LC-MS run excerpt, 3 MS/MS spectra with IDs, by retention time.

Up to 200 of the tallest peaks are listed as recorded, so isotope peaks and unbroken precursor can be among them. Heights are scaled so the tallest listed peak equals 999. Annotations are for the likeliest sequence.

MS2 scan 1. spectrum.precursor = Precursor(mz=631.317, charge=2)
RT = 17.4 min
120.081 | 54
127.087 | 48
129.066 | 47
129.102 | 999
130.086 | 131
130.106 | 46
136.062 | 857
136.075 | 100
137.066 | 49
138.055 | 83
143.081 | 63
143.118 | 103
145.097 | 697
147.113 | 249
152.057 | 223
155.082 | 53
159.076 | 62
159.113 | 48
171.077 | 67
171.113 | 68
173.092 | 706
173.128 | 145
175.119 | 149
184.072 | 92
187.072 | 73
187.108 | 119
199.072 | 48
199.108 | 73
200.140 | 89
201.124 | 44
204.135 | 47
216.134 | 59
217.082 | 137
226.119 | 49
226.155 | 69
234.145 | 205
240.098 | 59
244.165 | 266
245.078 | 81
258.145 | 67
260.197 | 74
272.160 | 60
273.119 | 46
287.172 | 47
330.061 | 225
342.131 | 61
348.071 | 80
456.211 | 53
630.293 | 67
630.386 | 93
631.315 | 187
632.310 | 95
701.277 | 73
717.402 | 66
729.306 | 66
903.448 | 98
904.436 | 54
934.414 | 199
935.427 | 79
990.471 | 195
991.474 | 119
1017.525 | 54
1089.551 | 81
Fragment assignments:
m/z 129.102: y1-H2O
m/z 130.086: y1-NH3
m/z 130.106: y1-H2O iso1
m/z 145.097: a2
m/z 147.113: y1
m/z 155.082: b2-H2O
m/z 173.092: b2
m/z 226.155: y2-H2O
m/z 244.165: y2
m/z 258.145: int AVS
m/z 272.160: b3
m/z 631.315: precursor++
m/z 903.448: y9
m/z 990.471: y10
m/z 991.474: y10 iso1
m/z 1089.551: y11
Putative IDs:
- TAVSGEDASTVPK (90%)
Share of listed intensity explained: 46%; Bond coverage: 5 of 12; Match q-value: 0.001; Source protein: Putative lipid scramblase CLPTM1 (Clptm1, Q8VBZ3); Measured neutral mass: 1260.619 Da; Cleavage: one end was not made by the enzyme

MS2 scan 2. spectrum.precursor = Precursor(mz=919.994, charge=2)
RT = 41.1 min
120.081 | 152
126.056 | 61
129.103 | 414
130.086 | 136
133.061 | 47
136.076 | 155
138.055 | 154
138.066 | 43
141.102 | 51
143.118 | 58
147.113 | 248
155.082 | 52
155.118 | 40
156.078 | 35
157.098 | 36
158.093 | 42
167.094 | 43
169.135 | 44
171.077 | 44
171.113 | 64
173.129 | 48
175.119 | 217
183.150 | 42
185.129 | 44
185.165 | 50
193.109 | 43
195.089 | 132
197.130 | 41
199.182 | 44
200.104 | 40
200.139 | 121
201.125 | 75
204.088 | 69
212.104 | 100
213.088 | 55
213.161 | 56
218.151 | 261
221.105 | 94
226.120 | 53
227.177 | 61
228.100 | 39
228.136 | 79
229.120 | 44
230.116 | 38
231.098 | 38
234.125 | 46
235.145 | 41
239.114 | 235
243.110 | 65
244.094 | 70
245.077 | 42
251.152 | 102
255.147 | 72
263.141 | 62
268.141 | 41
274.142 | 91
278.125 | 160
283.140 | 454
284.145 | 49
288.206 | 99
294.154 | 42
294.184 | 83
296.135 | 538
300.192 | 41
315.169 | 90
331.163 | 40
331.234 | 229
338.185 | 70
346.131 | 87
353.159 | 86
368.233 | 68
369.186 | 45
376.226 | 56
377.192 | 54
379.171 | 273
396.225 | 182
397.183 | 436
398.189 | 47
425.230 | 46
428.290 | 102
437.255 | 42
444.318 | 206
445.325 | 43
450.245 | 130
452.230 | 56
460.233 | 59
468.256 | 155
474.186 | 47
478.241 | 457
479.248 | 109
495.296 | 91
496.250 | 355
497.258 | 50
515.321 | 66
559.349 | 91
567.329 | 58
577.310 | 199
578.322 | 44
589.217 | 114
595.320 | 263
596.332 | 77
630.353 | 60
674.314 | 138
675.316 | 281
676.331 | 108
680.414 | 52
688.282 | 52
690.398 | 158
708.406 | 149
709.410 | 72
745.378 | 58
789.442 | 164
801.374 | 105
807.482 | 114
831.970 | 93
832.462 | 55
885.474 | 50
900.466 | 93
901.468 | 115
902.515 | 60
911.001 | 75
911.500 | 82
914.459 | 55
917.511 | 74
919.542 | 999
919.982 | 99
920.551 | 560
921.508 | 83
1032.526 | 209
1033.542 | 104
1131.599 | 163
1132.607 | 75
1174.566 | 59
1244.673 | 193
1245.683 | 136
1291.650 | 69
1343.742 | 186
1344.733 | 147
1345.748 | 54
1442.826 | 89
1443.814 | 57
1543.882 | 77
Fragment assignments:
m/z 129.103: y1-H2O
m/z 130.086: y1-NH3
m/z 147.113: y1
m/z 167.094: int GH-CO
m/z 185.129: int LA
m/z 185.165: int VL-CO
m/z 195.089: int GH
m/z 199.182: int IL-CO
m/z 200.139: y2-H2O
m/z 201.125: y2-NH3
m/z 212.104: int QT-H2O
m/z 213.088: int TE-H2O
m/z 213.161: int VL
m/z 218.151: y2
m/z 221.105: int HT-H2O
m/z 227.177: int IL
m/z 229.120: int DI
m/z 230.116: int QT
m/z 231.098: int TE
m/z 239.114: int HT
m/z 244.094: int DQ
m/z 245.077: int ED
m/z 268.141: a3
m/z 278.125: b3-H2O
m/z 296.135: b3
m/z 300.192: int TVV
m/z 331.234: y3
m/z 338.185: int HTV
m/z 369.186: a4
m/z 379.171: b4-H2O
m/z 397.183: b4
m/z 398.189: b4 iso1
m/z 437.255: int HTVV
m/z 444.318: y4
m/z 445.325: y4 iso1
m/z 450.245: y8-H2O++
m/z 468.256: a5
m/z 474.186: int DQTE
m/z 478.241: b5-H2O
m/z 479.248: b5-H2O iso1
m/z 496.250: b5
m/z 559.349: y5
m/z 567.329: a6
m/z 577.310: b6-H2O
m/z 595.320: b6
m/z 680.414: a7
m/z 690.398: b7-H2O
m/z 708.406: b7
m/z 709.410: b7 iso1
m/z 789.442: y7
m/z 807.482: b8
m/z 831.970: y15-H2O++
m/z 832.462: y15-NH3++
m/z 900.466: y8-NH3
m/z 911.001: precursor-H2O++
m/z 911.500: precursor-H2O++ iso1
m/z 917.511: y8
m/z 1032.526: y9
m/z 1033.542: b10-NH3
m/z 1131.599: y10
m/z 1132.607: y10 iso1
m/z 1244.673: y11
m/z 1245.683: y11 iso1
m/z 1343.742: y12
m/z 1442.826: y13
m/z 1543.882: y14
Putative IDs:
- TGHTVVLVDQTEDILAK (99%)
Share of listed intensity explained: 54%; Bond coverage: 13 of 16; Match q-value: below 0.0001; Source protein: Hydroxyacyl-coenzyme A dehydrogenase, mitochondrial (Hadh, Q61425); Measured neutral mass: 1837.973 Da; Cleavage: one end was not made by the enzyme

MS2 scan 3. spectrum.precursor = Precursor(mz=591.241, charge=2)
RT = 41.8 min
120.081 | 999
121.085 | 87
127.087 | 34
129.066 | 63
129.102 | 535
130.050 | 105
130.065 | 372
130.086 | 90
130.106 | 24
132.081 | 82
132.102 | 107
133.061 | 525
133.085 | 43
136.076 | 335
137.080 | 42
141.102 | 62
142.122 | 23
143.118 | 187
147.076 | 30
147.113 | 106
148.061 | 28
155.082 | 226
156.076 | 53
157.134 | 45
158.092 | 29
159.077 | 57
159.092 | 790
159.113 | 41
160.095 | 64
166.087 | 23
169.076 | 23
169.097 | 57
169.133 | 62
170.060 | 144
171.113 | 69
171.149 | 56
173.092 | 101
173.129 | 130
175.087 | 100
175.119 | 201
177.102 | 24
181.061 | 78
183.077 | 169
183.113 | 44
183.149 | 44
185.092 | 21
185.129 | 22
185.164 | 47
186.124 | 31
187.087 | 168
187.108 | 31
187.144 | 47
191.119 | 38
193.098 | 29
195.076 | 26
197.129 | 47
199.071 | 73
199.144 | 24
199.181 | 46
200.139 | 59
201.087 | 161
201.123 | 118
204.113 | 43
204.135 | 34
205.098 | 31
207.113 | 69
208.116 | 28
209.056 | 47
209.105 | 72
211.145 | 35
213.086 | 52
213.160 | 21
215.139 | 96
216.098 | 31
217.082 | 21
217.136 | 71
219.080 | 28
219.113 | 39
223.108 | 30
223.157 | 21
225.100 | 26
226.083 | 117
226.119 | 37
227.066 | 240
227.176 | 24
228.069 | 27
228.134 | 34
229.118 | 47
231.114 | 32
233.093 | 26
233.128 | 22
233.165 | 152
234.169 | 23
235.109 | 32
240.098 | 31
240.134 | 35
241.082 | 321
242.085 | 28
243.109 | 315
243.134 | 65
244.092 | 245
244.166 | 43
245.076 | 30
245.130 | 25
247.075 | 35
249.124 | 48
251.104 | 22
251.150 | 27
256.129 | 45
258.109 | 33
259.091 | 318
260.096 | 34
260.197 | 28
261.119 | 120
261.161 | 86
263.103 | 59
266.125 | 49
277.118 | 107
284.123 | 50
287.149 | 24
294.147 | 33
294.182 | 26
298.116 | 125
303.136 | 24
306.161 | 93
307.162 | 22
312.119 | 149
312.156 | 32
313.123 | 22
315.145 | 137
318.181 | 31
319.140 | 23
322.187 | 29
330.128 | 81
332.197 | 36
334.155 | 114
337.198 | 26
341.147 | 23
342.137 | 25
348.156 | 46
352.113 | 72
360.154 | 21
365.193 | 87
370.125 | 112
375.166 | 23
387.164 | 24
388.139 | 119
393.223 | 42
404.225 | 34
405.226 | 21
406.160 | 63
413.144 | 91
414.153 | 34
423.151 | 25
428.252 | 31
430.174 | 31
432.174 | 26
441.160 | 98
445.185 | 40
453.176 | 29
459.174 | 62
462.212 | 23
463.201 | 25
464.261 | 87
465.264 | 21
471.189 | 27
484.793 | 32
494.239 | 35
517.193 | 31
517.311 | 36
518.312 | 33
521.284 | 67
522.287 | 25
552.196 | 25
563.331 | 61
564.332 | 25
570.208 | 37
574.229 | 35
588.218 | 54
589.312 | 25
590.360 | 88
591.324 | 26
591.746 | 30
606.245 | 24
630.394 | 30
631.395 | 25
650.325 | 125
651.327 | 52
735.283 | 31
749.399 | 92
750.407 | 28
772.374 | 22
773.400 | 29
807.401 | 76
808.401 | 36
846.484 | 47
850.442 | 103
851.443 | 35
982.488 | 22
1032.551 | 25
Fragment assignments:
m/z 120.081: Imm-F
m/z 121.085: Imm-F iso1
m/z 133.061: y1
m/z 159.092: Imm-W
m/z 160.095: Imm-W iso1
m/z 173.092: a2
m/z 183.077: b2-H2O
m/z 201.087: b2
m/z 243.109: y2-H2O
m/z 244.092: y2-NH3
m/z 261.119: y2
m/z 312.119: b3-H2O
m/z 313.123: b3-H2O iso1
m/z 330.128: b3
m/z 406.160: int EEF
m/z 430.174: y3-NH3
m/z 441.160: b4-H2O
m/z 445.185: int EFW-H2O
m/z 459.174: b4
m/z 462.212: int FWQ
m/z 463.201: int EFW
m/z 570.208: b5-H2O
m/z 588.218: b5
m/z 735.283: b6
Putative IDs:
- EAEEEFWQN (99%)
Share of listed intensity explained: 28%; Bond coverage: 7 of 8; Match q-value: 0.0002; Source protein: NADH dehydrogenase [ubiquinone] 1 beta subcomplex subunit 9 (Ndufb9, Q9CQJ8); Measured neutral mass: 1180.467 Da; Cleavage: one end was not made by the enzyme

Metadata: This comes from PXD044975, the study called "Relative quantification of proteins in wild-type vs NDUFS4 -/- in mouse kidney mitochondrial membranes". The sample is from Mus musculus. Recorded for this sample: material: kidney mitochondrial membranes; genotype: wild type; health: healthy; time: age 4-5 weeks. The protein sample was treated with trypsin for digestion. Mass spectrometer Q Exactive HF, fragmentation HCD.